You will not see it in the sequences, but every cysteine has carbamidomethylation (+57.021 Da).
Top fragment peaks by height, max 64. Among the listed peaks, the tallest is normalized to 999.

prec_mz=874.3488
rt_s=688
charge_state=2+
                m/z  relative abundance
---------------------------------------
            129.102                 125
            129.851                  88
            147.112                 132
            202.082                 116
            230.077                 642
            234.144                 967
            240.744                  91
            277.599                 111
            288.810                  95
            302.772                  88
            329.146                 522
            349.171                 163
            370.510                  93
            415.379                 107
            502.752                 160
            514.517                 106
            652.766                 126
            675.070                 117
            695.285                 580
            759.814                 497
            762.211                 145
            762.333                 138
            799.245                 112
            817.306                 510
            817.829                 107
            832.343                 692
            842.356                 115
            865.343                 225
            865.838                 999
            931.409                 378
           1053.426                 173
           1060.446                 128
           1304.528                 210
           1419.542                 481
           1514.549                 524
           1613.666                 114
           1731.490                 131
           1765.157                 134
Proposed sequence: NDVDDEEVHGSSDDSK
Confidence: 0.99
Modified residues: none | Formula: C67H102N20O35 | Monoisotopic mass: 1746.6816 Da | Precursor neutral mass: 1746.683 Da
Explained peaks:
precursor-NH3²⁺	865.84
y2	234.14
y8	832.34
b2	230.08
y7	695.29
b14	1514.55
b3	329.15
y14²⁺	759.81
y13	1419.54
y9	931.41
precursor-H2O²⁺	865.34
y12	1304.53
y3	349.17
y1	147.11
y10	1060.45
y12²⁺	652.77
y1-H2O	129.10
a2	202.08

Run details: The specimen is from Homo sapiens. Conditions of this sample: strain: U2OS; treatment: hydroxyurea; time: 24 h; extract: His10-SUMO-2 conjugate purification (denaturing). Proteolysis: trypsin. Fragmentation mode: HCD.